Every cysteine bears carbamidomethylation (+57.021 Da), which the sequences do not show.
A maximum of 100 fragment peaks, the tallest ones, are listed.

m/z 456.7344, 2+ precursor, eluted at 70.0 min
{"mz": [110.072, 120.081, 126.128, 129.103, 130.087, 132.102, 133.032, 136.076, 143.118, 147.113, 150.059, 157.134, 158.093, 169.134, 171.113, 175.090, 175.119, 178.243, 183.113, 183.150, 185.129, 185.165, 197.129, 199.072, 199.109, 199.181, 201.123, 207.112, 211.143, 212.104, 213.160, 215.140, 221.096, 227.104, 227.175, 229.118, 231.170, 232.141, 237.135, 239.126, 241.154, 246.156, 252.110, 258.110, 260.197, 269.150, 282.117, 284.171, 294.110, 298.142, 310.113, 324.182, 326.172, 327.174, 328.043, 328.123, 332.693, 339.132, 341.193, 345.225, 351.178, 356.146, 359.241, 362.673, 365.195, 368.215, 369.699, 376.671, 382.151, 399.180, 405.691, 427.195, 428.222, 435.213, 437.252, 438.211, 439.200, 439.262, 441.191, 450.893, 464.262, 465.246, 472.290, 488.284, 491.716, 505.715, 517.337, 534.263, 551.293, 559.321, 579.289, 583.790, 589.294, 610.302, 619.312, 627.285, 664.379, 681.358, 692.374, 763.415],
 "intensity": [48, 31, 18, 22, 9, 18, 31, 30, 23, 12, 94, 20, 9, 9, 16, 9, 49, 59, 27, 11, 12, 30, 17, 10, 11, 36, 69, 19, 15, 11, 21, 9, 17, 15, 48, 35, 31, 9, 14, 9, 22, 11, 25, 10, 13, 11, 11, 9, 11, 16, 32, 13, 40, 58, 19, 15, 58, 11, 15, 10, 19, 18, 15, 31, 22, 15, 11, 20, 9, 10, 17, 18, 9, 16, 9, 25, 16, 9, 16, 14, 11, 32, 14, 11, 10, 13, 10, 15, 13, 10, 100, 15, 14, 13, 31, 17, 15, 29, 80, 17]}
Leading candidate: DLVHNLAM - strong
Modifications: none
Molecular formula: C39H65N11O12S
Theoretical neutral mass: 911.4535 Da
Bonds covered: 5 of 7
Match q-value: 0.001
Termini: one end was not made by the enzyme
Residues whose order the peaks leave open: D1-L2, V3-H4
Fragment assignments:
- 150.06: y1
- 221.10: y2
- 229.12: b2
- 465.25: b4
- 579.29: b5
- 692.37: b6
- 763.42: b7
- 201.12: a2
- 437.25: a4
- 551.29: a5
- 664.38: a6
- 351.18: VHN internal
- 365.20: HNL internal
- 464.26: LVHN internal
- 110.07: immonium H

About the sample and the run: Source organism: Moorella thermoacetica ATCC 39073. Sample details: strain: ATCC 39073. Enzyme: trypsin. Instrument: Orbitrap Fusion Lumos; fragmentation: HCD.